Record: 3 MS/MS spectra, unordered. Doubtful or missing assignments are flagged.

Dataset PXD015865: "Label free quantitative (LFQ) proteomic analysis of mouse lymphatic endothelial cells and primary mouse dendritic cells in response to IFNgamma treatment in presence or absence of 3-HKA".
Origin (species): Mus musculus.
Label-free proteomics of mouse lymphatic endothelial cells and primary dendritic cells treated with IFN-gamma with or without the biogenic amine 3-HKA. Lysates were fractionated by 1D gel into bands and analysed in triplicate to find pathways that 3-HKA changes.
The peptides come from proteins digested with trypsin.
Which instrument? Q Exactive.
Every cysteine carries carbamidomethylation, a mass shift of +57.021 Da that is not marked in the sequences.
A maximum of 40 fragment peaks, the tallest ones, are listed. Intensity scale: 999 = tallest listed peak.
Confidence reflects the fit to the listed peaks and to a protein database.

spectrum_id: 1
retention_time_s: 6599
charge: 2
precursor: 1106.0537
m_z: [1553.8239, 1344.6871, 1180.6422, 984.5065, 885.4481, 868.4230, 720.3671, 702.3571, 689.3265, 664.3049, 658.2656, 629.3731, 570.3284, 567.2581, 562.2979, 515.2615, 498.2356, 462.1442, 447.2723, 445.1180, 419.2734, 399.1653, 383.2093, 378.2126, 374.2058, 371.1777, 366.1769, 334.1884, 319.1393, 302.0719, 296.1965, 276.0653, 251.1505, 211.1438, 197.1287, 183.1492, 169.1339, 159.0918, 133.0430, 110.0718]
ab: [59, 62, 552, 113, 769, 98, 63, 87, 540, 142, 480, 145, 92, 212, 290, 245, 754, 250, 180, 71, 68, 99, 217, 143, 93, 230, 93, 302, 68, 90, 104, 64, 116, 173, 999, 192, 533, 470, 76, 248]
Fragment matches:
- 110.0718: imm H
- 133.0430: imm C(cam)
- 159.0918: imm W
- 169.1339: a2
- 183.1492: PI-CO internal
- 197.1287: b2
- 211.1438: PI internal
- 251.1505: HL internal
- 276.0653: DC internal
- 296.1965: PVV internal
- 334.1884: PVH internal
- 366.1769: HLD internal
- 371.1777: CPI internal
- 374.2058: PIY internal
- 383.2093: b3
- 447.2723: PVHL internal
- 462.1442: WDC internal
- 498.2356: b4
- 562.2979: PVHLD internal
- 570.3284: PIYPV internal
- 658.2656: b5
- 689.3265: y6
- 885.4481: y8
- 984.5065: y9
- 1180.6422: y11
Top hit: (+26.02)-VAWDCPIYPVVPVHLDGTF
Assignment confidence: low, 40%
Also possible: nothing close

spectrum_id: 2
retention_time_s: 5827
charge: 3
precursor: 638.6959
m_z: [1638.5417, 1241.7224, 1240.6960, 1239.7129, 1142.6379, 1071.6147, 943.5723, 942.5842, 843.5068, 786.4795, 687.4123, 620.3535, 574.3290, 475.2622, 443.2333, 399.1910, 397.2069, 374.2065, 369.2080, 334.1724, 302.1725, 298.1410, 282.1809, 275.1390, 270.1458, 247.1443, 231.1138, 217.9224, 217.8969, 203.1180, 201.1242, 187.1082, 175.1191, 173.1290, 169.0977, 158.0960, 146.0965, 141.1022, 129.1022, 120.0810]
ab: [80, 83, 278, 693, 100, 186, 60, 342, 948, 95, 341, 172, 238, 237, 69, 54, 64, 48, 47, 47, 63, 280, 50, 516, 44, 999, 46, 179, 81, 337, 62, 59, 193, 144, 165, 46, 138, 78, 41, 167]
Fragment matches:
- 120.0810: imm F
- 141.1022: PA-CO internal
- 169.0977: PA internal
- 173.1290: SI-CO internal
- 175.1191: y1
- 187.1082: VS internal
- 201.1242: SI internal
- 247.1443: a2
- 270.1458: TPA internal
- 275.1390: b2
- 298.1410: PAE internal
- 302.1725: SIT internal
- 374.2065: b3
- 397.2069: PAEV internal
- 443.2333: b4-H2O
- 475.2622: y4
- 574.3290: b5
- 620.3535: y12^2
- 687.4123: y6
- 786.4795: y7
- 843.5068: y8
- 942.5842: y9
- 1071.6147: y10
- 1142.6379: y11
- 1239.7129: y12
Top hit: (+26.02)-TFVSITPAEVGVLVGKDR
Assignment confidence: moderate, 80%
Also possible: nothing close

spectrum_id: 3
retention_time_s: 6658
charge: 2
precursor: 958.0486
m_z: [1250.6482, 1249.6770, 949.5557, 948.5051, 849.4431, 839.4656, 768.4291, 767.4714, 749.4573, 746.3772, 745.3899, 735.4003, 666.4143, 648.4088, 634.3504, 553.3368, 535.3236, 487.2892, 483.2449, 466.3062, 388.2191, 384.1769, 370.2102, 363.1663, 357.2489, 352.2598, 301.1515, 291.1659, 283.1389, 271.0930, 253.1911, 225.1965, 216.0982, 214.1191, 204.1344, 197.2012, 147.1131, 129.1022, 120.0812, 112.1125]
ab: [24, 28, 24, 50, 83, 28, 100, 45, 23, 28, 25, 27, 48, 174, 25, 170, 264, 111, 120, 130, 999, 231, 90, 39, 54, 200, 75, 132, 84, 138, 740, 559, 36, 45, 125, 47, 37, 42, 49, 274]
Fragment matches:
- 112.1125: a1
- 120.0812: imm F
- 129.1022: y1-H2O
- 147.1131: y1
- 204.1344: y2
- 214.1191: VN internal
- 216.0982: NT internal
- 225.1965: a2
- 253.1911: b2
- 283.1389: VNS-H2O internal
- 291.1659: y3
- 301.1515: VNS internal
- 352.2598: b3
- 363.1663: NTF internal
- 370.2102: y4-H2O
- 388.2191: y4
- 466.3062: b4
- 487.2892: y5
- 535.3236: b5-H2O
- 553.3368: b5
- 634.3504: y6
- 648.4088: b6-H2O
- 666.4143: b6
- 735.4003: y7
- 749.4573: b7-H2O
- 767.4714: b7
- 849.4431: y8
- 948.5051: y9
- 949.5557: b9-H2O
- 1249.6770: y12
Top hit: (+26.02)-ILVNSITSLVNTFVPSGK
Assignment confidence: high, 90%
Also possible: nothing close